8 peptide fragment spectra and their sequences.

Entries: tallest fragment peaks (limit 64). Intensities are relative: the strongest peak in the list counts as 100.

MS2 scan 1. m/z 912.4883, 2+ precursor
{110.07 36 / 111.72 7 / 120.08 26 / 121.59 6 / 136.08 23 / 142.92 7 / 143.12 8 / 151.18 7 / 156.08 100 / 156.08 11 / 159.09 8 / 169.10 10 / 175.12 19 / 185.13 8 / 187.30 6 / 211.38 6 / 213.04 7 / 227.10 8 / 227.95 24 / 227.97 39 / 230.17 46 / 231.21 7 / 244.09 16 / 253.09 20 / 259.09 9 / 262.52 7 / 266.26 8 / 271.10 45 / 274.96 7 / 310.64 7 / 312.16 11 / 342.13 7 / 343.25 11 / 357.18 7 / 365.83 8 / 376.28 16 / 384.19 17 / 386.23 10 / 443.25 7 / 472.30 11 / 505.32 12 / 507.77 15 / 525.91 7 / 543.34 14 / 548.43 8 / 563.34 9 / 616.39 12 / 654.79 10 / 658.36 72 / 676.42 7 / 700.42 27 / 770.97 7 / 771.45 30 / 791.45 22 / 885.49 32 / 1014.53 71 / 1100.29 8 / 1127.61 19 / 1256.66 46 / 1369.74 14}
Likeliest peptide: (tmt)-LEADINELEIALDH
Confidence in the match: very likely
Alternatives: nothing close
Stretches of unproven order: none
Peak annotations:
{110.07 36 [Imm-H] / 111.72 7 [?] / 120.08 26 [?] / 121.59 6 [?] / 136.08 23 [?] / 142.92 7 [?] / 143.12 8 [?] / 151.18 7 [?] / 156.08 100 [y1] / 156.08 11 [?] / 159.09 8 [?] / 169.10 10 [?] / 175.12 19 [?] / 185.13 8 [int IA] / 187.30 6 [?] / 211.38 6 [?] / 213.04 7 [?] / 227.10 8 [?] / 227.95 24 [?] / 227.97 39 [?] / 230.17 46 [whole tag] / 231.21 7 [?] / 244.09 16 [int NE] / 253.09 20 [y2-H2O] / 259.09 9 [?] / 262.52 7 [?] / 266.26 8 [?] / 271.10 45 [y2] / 274.96 7 [?] / 310.64 7 [?] / 312.16 11 [?] / 342.13 7 [?] / 343.25 11 [b1] / 357.18 7 [int INE] / 365.83 8 [?] / 376.28 16 [?] / 384.19 17 [y3] / 386.23 10 [?] / 443.25 7 [?] / 472.30 11 [b2] / 505.32 12 [?] / 507.77 15 [?] / 525.91 7 [?] / 543.34 14 [b3] / 548.43 8 [?] / 563.34 9 [?] / 616.39 12 [?] / 654.79 10 [?] / 658.36 72 [b4] / 676.42 7 [?] / 700.42 27 [?] / 770.97 7 [?] / 771.45 30 [b5] / 791.45 22 [?] / 885.49 32 [b6] / 1014.53 71 [b7] / 1100.29 8 [?] / 1127.61 19 [b8] / 1256.66 46 [b9] / 1369.74 14 [b10]}

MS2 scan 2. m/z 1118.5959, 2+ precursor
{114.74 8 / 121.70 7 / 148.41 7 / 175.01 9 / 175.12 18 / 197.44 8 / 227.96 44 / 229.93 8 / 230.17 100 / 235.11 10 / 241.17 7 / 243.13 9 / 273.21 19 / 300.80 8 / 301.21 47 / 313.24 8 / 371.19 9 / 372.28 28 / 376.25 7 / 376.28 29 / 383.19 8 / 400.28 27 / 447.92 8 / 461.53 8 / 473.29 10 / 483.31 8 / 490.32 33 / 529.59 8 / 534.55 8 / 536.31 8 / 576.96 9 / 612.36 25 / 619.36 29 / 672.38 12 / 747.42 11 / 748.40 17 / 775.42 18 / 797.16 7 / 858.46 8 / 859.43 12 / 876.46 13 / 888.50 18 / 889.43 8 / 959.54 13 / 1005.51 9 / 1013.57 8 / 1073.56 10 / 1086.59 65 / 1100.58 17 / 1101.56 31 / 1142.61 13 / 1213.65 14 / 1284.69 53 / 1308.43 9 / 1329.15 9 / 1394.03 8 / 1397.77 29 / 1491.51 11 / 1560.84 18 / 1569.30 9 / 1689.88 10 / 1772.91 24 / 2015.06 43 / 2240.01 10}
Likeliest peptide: (tmt)-AVM(ox)EYLAAEVLELAGNAAR
Confidence in the match: near certain
Alternatives: nothing close
Stretches of unproven order: V10-E12, L13-A18
Peak annotations:
{114.74 8 [?] / 121.70 7 [?] / 148.41 7 [?] / 175.01 9 [?] / 175.12 18 [y1] / 197.44 8 [?] / 227.96 44 [?] / 229.93 8 [?] / 230.17 100 [whole tag] / 235.11 10 [?] / 241.17 7 [?] / 243.13 9 [?] / 273.21 19 [a1] / 300.80 8 [?] / 301.21 47 [b1] / 313.24 8 [?] / 371.19 9 [int AAEV] / 372.28 28 [a2] / 376.25 7 [?] / 376.28 29 [?] / 383.19 8 [?] / 400.28 27 [b2] / 447.92 8 [?] / 461.53 8 [?] / 473.29 10 [?] / 483.31 8 [b3-CH4SO] / 490.32 33 [?] / 529.59 8 [?] / 534.55 8 [?] / 536.31 8 [?] / 576.96 9 [?] / 612.36 25 [b4-CH4SO] / 619.36 29 [?] / 672.38 12 [y7] / 747.42 11 [?] / 748.40 17 [?] / 775.42 18 [b5-CH4SO] / 797.16 7 [?] / 858.46 8 [?] / 859.43 12 [?] / 876.46 13 [?] / 888.50 18 [b6-CH4SO] / 889.43 8 [?] / 959.54 13 [b7-CH4SO] / 1005.51 9 [?] / 1013.57 8 [y10] / 1073.56 10 [?] / 1086.59 65 [precursor-CH4SO²⁺] / 1100.58 17 [?] / 1101.56 31 [?] / 1142.61 13 [y11] / 1213.65 14 [y12] / 1284.69 53 [y13] / 1308.43 9 [?] / 1329.15 9 [?] / 1394.03 8 [?] / 1397.77 29 [y14] / 1491.51 11 [?] / 1560.84 18 [y15] / 1569.30 9 [?] / 1689.88 10 [y16] / 1772.91 24 [y17-CH4SO] / 2015.06 43 [?] / 2240.01 10 [?]}

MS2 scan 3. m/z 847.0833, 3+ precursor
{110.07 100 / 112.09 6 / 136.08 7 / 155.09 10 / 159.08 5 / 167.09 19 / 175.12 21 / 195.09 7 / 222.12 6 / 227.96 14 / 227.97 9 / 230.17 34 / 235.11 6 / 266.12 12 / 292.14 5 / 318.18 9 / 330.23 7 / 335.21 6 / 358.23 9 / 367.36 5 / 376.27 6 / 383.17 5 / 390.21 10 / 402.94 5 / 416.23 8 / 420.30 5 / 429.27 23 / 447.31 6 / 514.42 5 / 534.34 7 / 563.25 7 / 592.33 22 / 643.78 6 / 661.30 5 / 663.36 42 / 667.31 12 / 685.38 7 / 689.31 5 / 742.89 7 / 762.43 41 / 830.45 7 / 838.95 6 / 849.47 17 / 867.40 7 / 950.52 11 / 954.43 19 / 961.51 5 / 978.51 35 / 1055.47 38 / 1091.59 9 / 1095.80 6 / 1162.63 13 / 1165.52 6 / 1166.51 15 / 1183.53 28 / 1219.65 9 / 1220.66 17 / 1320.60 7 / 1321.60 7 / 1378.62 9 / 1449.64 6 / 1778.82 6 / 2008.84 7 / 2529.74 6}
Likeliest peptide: (tmt)-QAYAVSELAGHQTSAESW(kyn)GTGR
Confidence in the match: very likely
Alternatives: nothing close
Stretches of unproven order: A15-E16, S17-W18, G19-G21
Peak annotations:
{110.07 100 [Imm-H] / 112.09 6 [Imm-R-NH3] / 136.08 7 [Imm-Y] / 155.09 10 [?] / 159.08 5 [int SA] / 167.09 19 [int GH-CO] / 175.12 21 [y1] / 195.09 7 [int GH] / 222.12 6 [?] / 227.96 14 [?] / 227.97 9 [?] / 230.17 34 [whole tag] / 235.11 6 [int AY] / 266.12 12 [int HQ] / 292.14 5 [?] / 318.18 9 [?] / 330.23 7 [a1] / 335.21 6 [?] / 358.23 9 [b1] / 367.36 5 [?] / 376.27 6 [?] / 383.17 5 [?] / 390.21 10 [y4] / 402.94 5 [?] / 416.23 8 [?] / 420.30 5 [?] / 429.27 23 [b2] / 447.31 6 [?] / 514.42 5 [?] / 534.34 7 [?] / 563.25 7 [y5-NH3] / 592.33 22 [b3] / 643.78 6 [?] / 661.30 5 [?] / 663.36 42 [b4] / 667.31 12 [y6] / 685.38 7 [?] / 689.31 5 [y13²⁺] / 742.89 7 [b12²⁺] / 762.43 41 [b5] / 830.45 7 [?] / 838.95 6 [?] / 849.47 17 [b6] / 867.40 7 [y8] / 950.52 11 [a7] / 954.43 19 [y9] / 961.51 5 [?] / 978.51 35 [b7] / 1055.47 38 [y10] / 1091.59 9 [b8] / 1095.80 6 [?] / 1162.63 13 [b9] / 1165.52 6 [y11-H2O] / 1166.51 15 [y11-NH3] / 1183.53 28 [y11] / 1219.65 9 [b10] / 1220.66 17 [?] / 1320.60 7 [y12] / 1321.60 7 [y12 13C] / 1378.62 9 [?] / 1449.64 6 [?] / 1778.82 6 [?] / 2008.84 7 [?] / 2529.74 6 [?]}

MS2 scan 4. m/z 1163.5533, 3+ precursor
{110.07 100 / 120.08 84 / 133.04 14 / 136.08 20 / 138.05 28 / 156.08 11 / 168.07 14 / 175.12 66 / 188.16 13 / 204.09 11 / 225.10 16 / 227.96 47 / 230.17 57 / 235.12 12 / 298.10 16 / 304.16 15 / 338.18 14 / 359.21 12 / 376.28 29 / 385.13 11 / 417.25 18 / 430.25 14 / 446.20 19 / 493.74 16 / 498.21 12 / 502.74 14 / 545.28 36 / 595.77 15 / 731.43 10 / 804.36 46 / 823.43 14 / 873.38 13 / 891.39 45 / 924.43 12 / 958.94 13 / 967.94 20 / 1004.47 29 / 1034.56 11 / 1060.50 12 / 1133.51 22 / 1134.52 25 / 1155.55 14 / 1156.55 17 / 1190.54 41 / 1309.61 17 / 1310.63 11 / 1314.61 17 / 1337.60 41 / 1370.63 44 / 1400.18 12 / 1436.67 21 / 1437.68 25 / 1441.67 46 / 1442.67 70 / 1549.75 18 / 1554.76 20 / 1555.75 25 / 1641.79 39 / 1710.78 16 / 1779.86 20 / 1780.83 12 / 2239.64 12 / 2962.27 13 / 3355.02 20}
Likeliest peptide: (tmt)-EADGSDSLEGFVLC(cam)HSIAGGTGSGMGSYVLER selected as M+1
Confidence in the match: near certain
Alternatives: nothing close
Stretches of unproven order: G4-D6, C14-H15, G19-T21, G22-M25, G26-V29
Peak annotations:
{110.07 100 [Imm-H] / 120.08 84 [Imm-F] / 133.04 14 [Imm-C(cam)] / 136.08 20 [Imm-Y] / 138.05 28 [?] / 156.08 11 [?] / 168.07 14 [?] / 175.12 66 [y1] / 188.16 13 [?] / 204.09 11 [?] / 225.10 16 [int HS] / 227.96 47 [?] / 230.17 57 [whole tag] / 235.12 12 [?] / 298.10 16 [int C(cam)H] / 304.16 15 [y2] / 338.18 14 [int HSI] / 359.21 12 [b1] / 376.28 29 [?] / 385.13 11 [int C(cam)HS] / 417.25 18 [y3] / 430.25 14 [b2] / 446.20 19 [?] / 493.74 16 [?] / 498.21 12 [int LC(cam)HS] / 502.74 14 [?] / 545.28 36 [b3] / 595.77 15 [?] / 731.43 10 [?] / 804.36 46 [b6] / 823.43 14 [y7] / 873.38 13 [b7-H2O] / 891.39 45 [b7] / 924.43 12 [?] / 958.94 13 [?] / 967.94 20 [?] / 1004.47 29 [b8] / 1034.56 11 [?] / 1060.50 12 [?] / 1133.51 22 [b9] / 1134.52 25 [b9 13C] / 1155.55 14 [y11] / 1156.55 17 [y11 13C] / 1190.54 41 [b10] / 1309.61 17 [a11] / 1310.63 11 [?] / 1314.61 17 [?] / 1337.60 41 [b11] / 1370.63 44 [y14] / 1400.18 12 [?] / 1436.67 21 [b12] / 1437.68 25 [b12 13C] / 1441.67 46 [y15] / 1442.67 70 [y15 13C] / 1549.75 18 [b13] / 1554.76 20 [y16] / 1555.75 25 [y16 13C] / 1641.79 39 [y17] / 1710.78 16 [?] / 1779.86 20 [?] / 1780.83 12 [?] / 2239.64 12 [?] / 2962.27 13 [?] / 3355.02 20 [?]}

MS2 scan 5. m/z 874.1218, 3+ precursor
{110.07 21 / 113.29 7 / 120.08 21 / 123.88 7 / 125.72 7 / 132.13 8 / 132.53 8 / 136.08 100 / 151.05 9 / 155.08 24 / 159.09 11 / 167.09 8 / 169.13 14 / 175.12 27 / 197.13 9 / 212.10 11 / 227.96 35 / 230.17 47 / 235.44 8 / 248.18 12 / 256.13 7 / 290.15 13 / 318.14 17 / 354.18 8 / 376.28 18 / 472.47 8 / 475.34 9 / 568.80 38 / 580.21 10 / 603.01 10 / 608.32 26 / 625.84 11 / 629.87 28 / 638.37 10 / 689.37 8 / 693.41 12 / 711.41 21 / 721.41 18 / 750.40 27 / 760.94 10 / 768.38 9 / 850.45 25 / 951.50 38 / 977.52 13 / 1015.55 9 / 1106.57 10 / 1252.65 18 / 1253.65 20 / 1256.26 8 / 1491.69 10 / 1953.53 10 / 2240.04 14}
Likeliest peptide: (tmt)-GFSSIETPGYVGFANLPNQVHR selected as M+1
Confidence in the match: very likely
Alternatives: nothing close
Stretches of unproven order: G1-S4, P8-V11, G12-A14, N15-L16, P17-H21
Peak annotations:
{110.07 21 [Imm-H] / 113.29 7 [?] / 120.08 21 [Imm-F] / 123.88 7 [?] / 125.72 7 [?] / 132.13 8 [?] / 132.53 8 [?] / 136.08 100 [Imm-Y] / 151.05 9 [?] / 155.08 24 [?] / 159.09 11 [?] / 167.09 8 [?] / 169.13 14 [?] / 175.12 27 [y1] / 197.13 9 [?] / 212.10 11 [?] / 227.96 35 [?] / 230.17 47 [whole tag] / 235.44 8 [?] / 248.18 12 [?] / 256.13 7 [int TPG] / 290.15 13 [?] / 318.14 17 [int PGY] / 354.18 8 [?] / 376.28 18 [?] / 472.47 8 [?] / 475.34 9 [?] / 568.80 38 [?] / 580.21 10 [?] / 603.01 10 [?] / 608.32 26 [b4] / 625.84 11 [?] / 629.87 28 [?] / 638.37 10 [?] / 689.37 8 [?] / 693.41 12 [a5] / 711.41 21 [?] / 721.41 18 [b5] / 750.40 27 [y6] / 760.94 10 [?] / 768.38 9 [?] / 850.45 25 [b6] / 951.50 38 [b7] / 977.52 13 [y8] / 1015.55 9 [?] / 1106.57 10 [?] / 1252.65 18 [y11] / 1253.65 20 [y11 13C] / 1256.26 8 [?] / 1491.69 10 [?] / 1953.53 10 [?] / 2240.04 14 [?]}

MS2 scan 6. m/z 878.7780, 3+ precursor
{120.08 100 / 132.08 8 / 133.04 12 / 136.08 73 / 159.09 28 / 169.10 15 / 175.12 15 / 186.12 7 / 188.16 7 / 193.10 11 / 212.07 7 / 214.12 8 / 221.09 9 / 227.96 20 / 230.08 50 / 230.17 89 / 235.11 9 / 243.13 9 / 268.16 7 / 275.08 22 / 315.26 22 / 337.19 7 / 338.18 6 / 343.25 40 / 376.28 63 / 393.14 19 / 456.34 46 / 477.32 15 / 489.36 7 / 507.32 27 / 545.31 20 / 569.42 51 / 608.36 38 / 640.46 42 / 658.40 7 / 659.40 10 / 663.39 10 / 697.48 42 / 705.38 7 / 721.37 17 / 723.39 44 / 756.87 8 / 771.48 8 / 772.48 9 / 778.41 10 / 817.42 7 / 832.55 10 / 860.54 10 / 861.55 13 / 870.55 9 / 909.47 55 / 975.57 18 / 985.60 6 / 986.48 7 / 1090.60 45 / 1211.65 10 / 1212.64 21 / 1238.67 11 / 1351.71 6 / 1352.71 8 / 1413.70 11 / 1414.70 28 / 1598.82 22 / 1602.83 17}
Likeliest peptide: (tmt)-LLLAGYDDFNC(cam)NVWDTMK(tmt) selected as M+1
Confidence in the match: near certain
Alternatives: nothing close
Stretches of unproven order: F9-N10, C11-V13
Peak annotations:
{120.08 100 [Imm-F] / 132.08 8 [?] / 133.04 12 [Imm-C(cam)] / 136.08 73 [Imm-Y] / 159.09 28 [Imm-W] / 169.10 15 [?] / 175.12 15 [?] / 186.12 7 [int NV-CO] / 188.16 7 [?] / 193.10 11 [int GY-CO] / 212.07 7 [?] / 214.12 8 [int NV] / 221.09 9 [int GY] / 227.96 20 [?] / 230.08 50 [?] / 230.17 89 [whole tag] / 235.11 9 [?] / 243.13 9 [?] / 268.16 7 [?] / 275.08 22 [int NC(cam)] / 315.26 22 [a1] / 337.19 7 [?] / 338.18 6 [?] / 343.25 40 [b1] / 376.28 63 [y1] / 393.14 19 [?] / 456.34 46 [b2] / 477.32 15 [?] / 489.36 7 [?] / 507.32 27 [y2] / 545.31 20 [?] / 569.42 51 [b3] / 608.36 38 [y3] / 640.46 42 [b4] / 658.40 7 [?] / 659.40 10 [?] / 663.39 10 [?] / 697.48 42 [b5] / 705.38 7 [y4-H2O] / 721.37 17 [?] / 723.39 44 [y4] / 756.87 8 [?] / 771.48 8 [?] / 772.48 9 [?] / 778.41 10 [?] / 817.42 7 [?] / 832.55 10 [a6] / 860.54 10 [b6] / 861.55 13 [b6 13C] / 870.55 9 [?] / 909.47 55 [y5] / 975.57 18 [b7] / 985.60 6 [?] / 986.48 7 [?] / 1090.60 45 [b8] / 1211.65 10 [?] / 1212.64 21 [?] / 1238.67 11 [?] / 1351.71 6 [b10] / 1352.71 8 [b10 13C] / 1413.70 11 [?] / 1414.70 28 [?] / 1598.82 22 [?] / 1602.83 17 [?]}

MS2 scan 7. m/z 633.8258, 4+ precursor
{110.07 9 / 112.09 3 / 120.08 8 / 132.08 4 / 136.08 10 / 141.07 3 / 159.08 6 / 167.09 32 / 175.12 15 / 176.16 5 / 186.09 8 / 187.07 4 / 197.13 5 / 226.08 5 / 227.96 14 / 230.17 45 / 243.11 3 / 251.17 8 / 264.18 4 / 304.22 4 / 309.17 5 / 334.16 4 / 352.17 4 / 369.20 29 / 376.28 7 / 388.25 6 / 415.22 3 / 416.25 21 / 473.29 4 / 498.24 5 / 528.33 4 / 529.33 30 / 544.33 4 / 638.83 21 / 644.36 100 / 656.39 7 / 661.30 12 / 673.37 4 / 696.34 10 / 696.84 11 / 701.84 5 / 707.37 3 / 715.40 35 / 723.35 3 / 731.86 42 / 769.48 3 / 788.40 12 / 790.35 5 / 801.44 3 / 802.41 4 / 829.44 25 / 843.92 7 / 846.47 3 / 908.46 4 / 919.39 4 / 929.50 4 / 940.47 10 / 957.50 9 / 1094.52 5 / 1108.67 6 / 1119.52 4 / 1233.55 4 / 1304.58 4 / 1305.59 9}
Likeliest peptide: (tmt)-WLDANQLADK(tmt)EEYEH(cam)R
Confidence in the match: very likely
Alternatives: nothing close
Stretches of unproven order: none
Peak annotations:
{110.07 9 [Imm-H] / 112.09 3 [Imm-R-NH3] / 120.08 8 [?] / 132.08 4 [?] / 136.08 10 [Imm-Y] / 141.07 3 [?] / 159.08 6 [int DA-CO] / 167.09 32 [?] / 175.12 15 [y1] / 176.16 5 [?] / 186.09 8 [int AN] / 187.07 4 [int DA] / 197.13 5 [?] / 226.08 5 [?] / 227.96 14 [?] / 230.17 45 [whole tag] / 243.11 3 [int NQ] / 251.17 8 [?] / 264.18 4 [?] / 304.22 4 [?] / 309.17 5 [?] / 334.16 4 [?] / 352.17 4 [y2-NH3] / 369.20 29 [y2] / 376.28 7 [?] / 388.25 6 [a1] / 415.22 3 [?] / 416.25 21 [b1] / 473.29 4 [int DK(tmt)] / 498.24 5 [y3] / 528.33 4 [?] / 529.33 30 [b2] / 544.33 4 [int ADK(tmt)] / 638.83 21 [y7²⁺] / 644.36 100 [b3] / 656.39 7 [?] / 661.30 12 [y4] / 673.37 4 [int ADK(tmt)E] / 696.34 10 [y8²⁺] / 696.84 11 [y8²⁺ 13C] / 701.84 5 [?] / 707.37 3 [?] / 715.40 35 [b4] / 723.35 3 [y9-NH3²⁺] / 731.86 42 [y9²⁺] / 769.48 3 [?] / 788.40 12 [y10²⁺] / 790.35 5 [y5] / 801.44 3 [a5] / 802.41 4 [?] / 829.44 25 [b5] / 843.92 7 [y11-NH3²⁺] / 846.47 3 [?] / 908.46 4 [?] / 919.39 4 [y6] / 929.50 4 [a6] / 940.47 10 [b6-NH3] / 957.50 9 [b6] / 1094.52 5 [?] / 1108.67 6 [?] / 1119.52 4 [?] / 1233.55 4 [?] / 1304.58 4 [?] / 1305.59 9 [?]}

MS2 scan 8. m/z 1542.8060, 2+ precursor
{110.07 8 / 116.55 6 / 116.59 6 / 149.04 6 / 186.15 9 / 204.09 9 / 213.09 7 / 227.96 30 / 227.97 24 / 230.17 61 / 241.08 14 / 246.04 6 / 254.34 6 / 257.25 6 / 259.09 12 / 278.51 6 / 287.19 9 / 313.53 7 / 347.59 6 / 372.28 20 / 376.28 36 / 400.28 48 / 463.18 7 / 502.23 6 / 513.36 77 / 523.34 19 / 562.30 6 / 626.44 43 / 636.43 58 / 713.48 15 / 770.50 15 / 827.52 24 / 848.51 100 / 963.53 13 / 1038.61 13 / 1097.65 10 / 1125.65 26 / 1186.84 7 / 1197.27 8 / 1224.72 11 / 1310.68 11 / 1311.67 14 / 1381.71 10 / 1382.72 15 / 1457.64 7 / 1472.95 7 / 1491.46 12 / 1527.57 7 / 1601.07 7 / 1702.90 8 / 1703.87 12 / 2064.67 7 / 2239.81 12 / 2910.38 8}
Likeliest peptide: (tmt)-GIIISGGPNSVYAEDAPSYDPDLFK(tmt) selected as M+1
Confidence in the match: near certain
Alternatives: nothing close
Stretches of unproven order: P8-N9, Y12-D15, P17-Y19, P21-D22
Peak annotations:
{110.07 8 [?] / 116.55 6 [?] / 116.59 6 [?] / 149.04 6 [?] / 186.15 9 [?] / 204.09 9 [?] / 213.09 7 [int DP] / 227.96 30 [?] / 227.97 24 [?] / 230.17 61 [whole tag] / 241.08 14 [?] / 246.04 6 [?] / 254.34 6 [?] / 257.25 6 [?] / 259.09 12 [?] / 278.51 6 [?] / 287.19 9 [b1] / 313.53 7 [?] / 347.59 6 [?] / 372.28 20 [a2] / 376.28 36 [y1] / 400.28 48 [b2] / 463.18 7 [int PSYD] / 502.23 6 [?] / 513.36 77 [b3] / 523.34 19 [y2] / 562.30 6 [?] / 626.44 43 [b4] / 636.43 58 [y3] / 713.48 15 [b5] / 770.50 15 [b6] / 827.52 24 [b7] / 848.51 100 [y5] / 963.53 13 [y6] / 1038.61 13 [b9] / 1097.65 10 [a10] / 1125.65 26 [b10] / 1186.84 7 [?] / 1197.27 8 [?] / 1224.72 11 [b11] / 1310.68 11 [y9] / 1311.67 14 [y9 13C] / 1381.71 10 [y10] / 1382.72 15 [y10 13C] / 1457.64 7 [?] / 1472.95 7 [?] / 1491.46 12 [?] / 1527.57 7 [?] / 1601.07 7 [?] / 1702.90 8 [?] / 1703.87 12 [?] / 2064.67 7 [?] / 2239.81 12 [?] / 2910.38 8 [?]}

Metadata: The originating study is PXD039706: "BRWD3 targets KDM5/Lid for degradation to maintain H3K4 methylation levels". The biological source of the sample is Drosophila melanogaster. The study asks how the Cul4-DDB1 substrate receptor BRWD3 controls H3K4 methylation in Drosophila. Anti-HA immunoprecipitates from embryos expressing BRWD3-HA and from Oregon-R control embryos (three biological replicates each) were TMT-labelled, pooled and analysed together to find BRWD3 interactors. Experimental condition: material: embryos; time: 18-24 h after egg laying; extract: anti-HA immunoprecipitation; mixed conditions: BRWD3-HA IP and Oregon-R control IP, 3 replicates each. Digestion: trypsin. Mass spectrometer Orbitrap Fusion, fragmentation HCD.